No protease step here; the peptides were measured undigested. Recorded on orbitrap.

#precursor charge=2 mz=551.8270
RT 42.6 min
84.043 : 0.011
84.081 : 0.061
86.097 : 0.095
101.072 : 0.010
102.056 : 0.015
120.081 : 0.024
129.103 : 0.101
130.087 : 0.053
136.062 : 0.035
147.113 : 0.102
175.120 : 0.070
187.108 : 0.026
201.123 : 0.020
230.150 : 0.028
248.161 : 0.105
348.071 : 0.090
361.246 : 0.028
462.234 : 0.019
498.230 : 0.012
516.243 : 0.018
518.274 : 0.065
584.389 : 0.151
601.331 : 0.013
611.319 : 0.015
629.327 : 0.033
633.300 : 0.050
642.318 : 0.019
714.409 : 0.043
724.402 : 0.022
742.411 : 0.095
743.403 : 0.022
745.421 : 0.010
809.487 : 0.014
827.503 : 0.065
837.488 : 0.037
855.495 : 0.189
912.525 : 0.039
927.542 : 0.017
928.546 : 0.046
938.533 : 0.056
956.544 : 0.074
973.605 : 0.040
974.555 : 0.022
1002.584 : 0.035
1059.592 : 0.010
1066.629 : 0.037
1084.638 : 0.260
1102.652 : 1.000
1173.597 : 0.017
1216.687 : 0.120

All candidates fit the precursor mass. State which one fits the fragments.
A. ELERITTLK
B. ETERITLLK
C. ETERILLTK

C, sequence ETERILLTK.

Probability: 0.99
Peak annotations: 1102.652: precursor | 855.495: b7 | 248.161: y2 | 147.113: y1 | 129.103: y1-H2O | 742.411: b6 | 86.097: imm(L/I) | 956.544: b8 | 827.503: a7 | 84.081: imm(K-NH3) | 938.533: b8-H2O | 130.087: y1-NH3 | 928.546: a8 | 973.605: y8 | 837.488: b7-H2O | 629.327: b5 | 361.246: y3 | 230.150: y2-H2O | 724.402: b6-H2O | 516.243: b4 | 102.056: a1 | 611.319: b5-H2O | 601.331: a5 | 498.230: b4-H2O | 84.043: imm(E-H2O)